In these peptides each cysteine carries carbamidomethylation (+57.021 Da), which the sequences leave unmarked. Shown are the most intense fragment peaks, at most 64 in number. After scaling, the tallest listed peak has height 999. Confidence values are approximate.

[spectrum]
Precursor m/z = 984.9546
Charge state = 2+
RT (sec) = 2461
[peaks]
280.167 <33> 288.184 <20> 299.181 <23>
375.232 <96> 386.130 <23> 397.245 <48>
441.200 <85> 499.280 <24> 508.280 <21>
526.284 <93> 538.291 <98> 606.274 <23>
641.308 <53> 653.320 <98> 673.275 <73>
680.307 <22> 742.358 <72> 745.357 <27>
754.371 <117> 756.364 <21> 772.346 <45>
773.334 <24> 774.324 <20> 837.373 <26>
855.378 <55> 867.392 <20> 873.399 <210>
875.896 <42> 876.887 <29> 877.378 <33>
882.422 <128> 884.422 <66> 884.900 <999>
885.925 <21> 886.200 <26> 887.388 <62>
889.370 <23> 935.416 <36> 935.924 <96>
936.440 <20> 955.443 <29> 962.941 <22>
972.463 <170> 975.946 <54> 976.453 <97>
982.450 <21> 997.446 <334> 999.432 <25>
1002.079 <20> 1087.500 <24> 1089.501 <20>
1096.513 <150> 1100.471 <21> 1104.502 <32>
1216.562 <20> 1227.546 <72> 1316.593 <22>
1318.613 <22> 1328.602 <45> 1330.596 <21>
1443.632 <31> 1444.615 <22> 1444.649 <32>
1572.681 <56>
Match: VTPVEN[Deamidated]TMVDQTDYSIR
Confidence in the match: 0.99
Competing matches: n/a
Elemental formula: C83H133N21O32S | Calculated mass: 1967.9146 Da | Precursor mass error: -10.1 ppm | Cleavages seen: 13 of 16 | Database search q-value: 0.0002 | Measured neutral mass: 1967.895 Da
Annotation: 375.23 is y3+, 538.29 is y4+, 653.32 is y5+, 754.37 is y6+, 882.42 is y7+, 997.45 is y8+, 1096.51 is y9+, 1227.55 is y10+, 1328.60 is y11+, 1443.63 is y12+, 1572.68 is y13+, 884.90 is y15++, 935.42 is y16++, 397.25 is b4+, 526.28 is b5+, 641.31 is b6+, 742.36 is b7+, 873.40 is b8+, 972.46 is b9+, 1087.50 is b10+, 1316.59 is b12+, 875.90 is y15-H2O++, 280.17 is b3-H2O+, 508.28 is b5-H2O+, 855.38 is b8-H2O+, 955.44 is b9-NH3+, 975.95 is precursor-H2O++, 976.45 is precursor-NH3++

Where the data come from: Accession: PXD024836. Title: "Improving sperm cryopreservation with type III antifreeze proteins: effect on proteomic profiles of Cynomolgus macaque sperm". Recorded for this sample: organism: Macaca fascicularis; material: sperm. Proteins were cut into peptides with trypsin. Instrument = timsTOF Pro.